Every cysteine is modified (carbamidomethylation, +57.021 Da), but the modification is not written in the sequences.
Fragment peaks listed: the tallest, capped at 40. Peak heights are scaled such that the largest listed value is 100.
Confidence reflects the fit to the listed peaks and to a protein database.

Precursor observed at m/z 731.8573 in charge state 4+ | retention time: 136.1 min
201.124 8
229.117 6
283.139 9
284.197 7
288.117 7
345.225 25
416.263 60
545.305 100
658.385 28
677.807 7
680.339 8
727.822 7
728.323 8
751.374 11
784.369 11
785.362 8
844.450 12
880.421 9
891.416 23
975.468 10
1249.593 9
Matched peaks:
* 201.124 = int. VE-CO
* 229.117 = int. VE
* 283.139 = int. PGQ
* 345.225 = y(3)+
* 416.263 = y(4)+
* 545.305 = y(5)+
* 658.385 = y(6)+
* 844.450 = y(8)+
Assignment: GEPGQAFCDVVEHVDIVDLDALEAVAR (prob. 0.60)
Observed mass: 2923.400 Da

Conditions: Sample species: Paracoccus denitrificans PD1222. Sample conditions: strain: PD1222; material: cells; time: mid-exponential phase; extract: SDS lysate, tryptic peptides (SP3). Proteins were digested with trypsin. Instrument used: Q Exactive.